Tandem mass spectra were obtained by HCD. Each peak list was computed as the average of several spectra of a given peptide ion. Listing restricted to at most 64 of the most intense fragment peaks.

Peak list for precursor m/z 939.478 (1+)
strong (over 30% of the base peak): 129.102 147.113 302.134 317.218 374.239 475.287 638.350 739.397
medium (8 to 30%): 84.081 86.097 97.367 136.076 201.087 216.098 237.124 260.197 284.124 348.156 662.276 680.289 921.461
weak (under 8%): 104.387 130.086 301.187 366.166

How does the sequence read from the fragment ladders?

The 1+ precursor ion, m/z 939.478, has neutral mass 938.471 Da.

Starting from water plus a proton (19.018), the y series reads from the C-terminus:
y1 147.113: +128.095 = K
y2 260.197: +113.084 = L/I
y3 317.218: +57.021 = G
y4 374.239: +57.021 = G
y5 475.287: +101.048 = T
y6 638.350: +163.063 = Y
y7 739.397: +101.047 = T
Spacing between the final y ion and MH+: 200.08 = a gap consistent with A + E, or C + P

Start at 1.007 (a proton) and follow the b series from the N-terminus:
b2 201.087: +200.080 = a gap consistent with A + E, or C + P
b3 302.134: +101.047 = T
b 680.289: +378.155 = a stretch that the mass alone does not identify
From: last b ion; to: whole peptide (MH+ - H2O); difference: 241.18 = a gap consistent with K + L/I

What the steps support is [200.080 Da]TYTGGLK; they leave the rest open. L stands for leucine or isoleucine, which have the same mass.

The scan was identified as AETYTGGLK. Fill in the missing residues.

AE weighs 200.080, for the gap of 200.080.
Peptide mass: 938.471 Da (calculated).

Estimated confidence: 0.99
Assigned peaks: imm(K-17) at 84.081; imm(L/I) at 86.097; y1-18 at 129.102; imm(Y) at 136.076; y1 at 147.113; b2 at 201.087; internal TGG at 216.098; y2 at 260.197; b3 at 302.134; y3 at 317.218; internal TYT-18 at 348.156; internal TYT at 366.166; y4 at 374.239; y5 at 475.287; y6 at 638.350; b7-18 at 662.276; b7 at 680.289; y7 at 739.397; precursor-18 at 921.461